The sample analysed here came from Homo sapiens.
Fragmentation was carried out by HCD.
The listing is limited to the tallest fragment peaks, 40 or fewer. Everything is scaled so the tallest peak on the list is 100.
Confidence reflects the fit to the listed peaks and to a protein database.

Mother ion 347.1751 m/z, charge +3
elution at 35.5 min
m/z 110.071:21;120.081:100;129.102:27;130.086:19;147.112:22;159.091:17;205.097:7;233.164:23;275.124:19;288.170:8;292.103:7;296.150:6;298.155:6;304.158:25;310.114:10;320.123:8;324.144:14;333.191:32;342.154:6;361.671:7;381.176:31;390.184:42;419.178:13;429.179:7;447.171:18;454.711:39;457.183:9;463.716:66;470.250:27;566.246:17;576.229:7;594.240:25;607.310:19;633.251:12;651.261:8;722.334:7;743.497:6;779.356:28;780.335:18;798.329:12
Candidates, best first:
1) IFGDHHWK (prob. 99%)
Modified residues: none | Precursor mass error: -0.1 ppm | Bonds covered: 7 of 7 | Taxon: Homo sapiens | Neutral mass: 1038.503 Da
Peak annotations: 147.112 is y1; 333.191 is y2; 470.250 is y3; 607.310 is y4; 304.158 is y4²⁺; 722.334 is y5; 361.671 is y5²⁺; 779.356 is y6; 390.184 is y6²⁺; 463.716 is y7²⁺; 129.102 is y1-H2O; 130.086 is y1-NH3; 381.176 is y6-H2O²⁺; 454.711 is y7-H2O²⁺; 233.164 is a2; 205.097 is int FG; 275.124 is int HH; 296.150 is int HW-CO; 310.114 is int GDH; 320.123 is int FGD; 324.144 is int HW; 447.171 is int GDHH; 457.183 is int FGDH; 576.229 is int DHHW; 110.071 is imm H; 120.081 is imm F; 159.091 is imm W